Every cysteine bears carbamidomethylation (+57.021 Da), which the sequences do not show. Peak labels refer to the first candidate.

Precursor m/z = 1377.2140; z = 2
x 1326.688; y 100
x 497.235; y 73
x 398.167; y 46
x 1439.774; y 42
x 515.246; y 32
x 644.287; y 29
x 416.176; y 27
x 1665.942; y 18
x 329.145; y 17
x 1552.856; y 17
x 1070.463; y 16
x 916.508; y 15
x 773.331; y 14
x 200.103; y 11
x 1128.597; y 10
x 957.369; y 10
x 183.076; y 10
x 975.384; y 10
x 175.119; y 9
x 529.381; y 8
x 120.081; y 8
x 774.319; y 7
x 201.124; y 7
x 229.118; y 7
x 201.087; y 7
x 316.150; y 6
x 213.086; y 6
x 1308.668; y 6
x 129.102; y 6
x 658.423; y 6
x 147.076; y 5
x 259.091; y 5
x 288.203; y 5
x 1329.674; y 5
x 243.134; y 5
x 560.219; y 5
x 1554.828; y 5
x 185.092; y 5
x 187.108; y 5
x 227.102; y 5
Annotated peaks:
- y1+ +R, 175.119
- y2+ +L, 288.203
- y4+ +KI, 529.381
- y5+ +E, 658.423
- y7+ +EE, 916.508
- y9+ +PD, 1128.597
- y11+ +PT, 1326.688
- y12+ +I, 1439.774
- y13+ +I, 1552.856
- y14+ +L, 1665.942
- b2+ +[Acetyl]-SA, 201.087
- b3+ +Q, 329.145
- b4+ +S, 416.176
- b5+ +V, 515.246
- b6+ +E, 644.287
- b7+ +E, 773.331
- b9+ +DS, 975.384
- y11-H2O+, 1308.668
- b2-H2O+, 183.076
- b4-H2O+, 398.167
- b5-H2O+, 497.235
- b10-H2O+, 1070.463
- internal-PD-CO, 185.092
- internal-SV, 187.108
- internal-AQ, 200.103
- internal-SI, 201.124
- internal-PD, 213.086
- internal-VE, 229.118
- internal-EE, 259.091
- internal-SVE, 316.150
Peptide call: [Acetyl]-SAQSVEEDSILIIPTPDEEEKILR [secure]
Theoretical neutral mass: 2752.4018 Da
Cleavages seen: 17 of 23
Source protein: Zinc finger protein 24 (ZNF24, P17028)
Protein positions: 2-25
Observed mass: 2752.413 Da

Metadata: The biological source of the sample is Homo sapiens. Experimental condition: material: breast tumour tissue (FFPE) spiked with super-SILAC mix. Protein digestion was performed with trypsin. Fragmented using HCD.